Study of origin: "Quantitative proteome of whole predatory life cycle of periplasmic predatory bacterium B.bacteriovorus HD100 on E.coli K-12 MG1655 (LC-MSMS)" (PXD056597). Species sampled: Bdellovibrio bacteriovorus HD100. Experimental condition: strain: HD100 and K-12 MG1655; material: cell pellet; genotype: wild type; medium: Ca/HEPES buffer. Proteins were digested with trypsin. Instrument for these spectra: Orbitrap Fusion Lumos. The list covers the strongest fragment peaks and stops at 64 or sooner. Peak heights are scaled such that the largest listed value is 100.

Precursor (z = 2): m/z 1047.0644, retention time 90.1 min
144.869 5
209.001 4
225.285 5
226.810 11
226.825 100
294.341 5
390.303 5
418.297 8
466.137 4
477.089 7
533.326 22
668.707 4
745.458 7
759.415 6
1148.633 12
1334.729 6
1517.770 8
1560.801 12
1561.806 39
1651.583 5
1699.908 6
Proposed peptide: [TMTpro]-IDPEWPVTLSETFVR
Conf.: 90%
Could also be: none
PTMs: a TMTpro tag on the N-terminus; Elemental formula: C91[13C]7H150N20[15N]2O28; Monoisotopic mass: 2092.1165 Da; Cleavages seen: 4 of 14; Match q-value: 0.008; From protein: beta-N-acetylhexosaminidase (bglX2, Q6MRE1); Position in protein: 228-242; Species: Bdellovibrio bacteriovorus; Measured neutral mass: 2092.114 Da; Residues the ladder does not order: P3-E4, P6-R15
Peaks accounted for: 533.326 (b2), 1560.801 (y13), 1148.633 (y10), 418.297 (b1), 759.415 (b4), 1334.729 (y11), 390.303 (a1)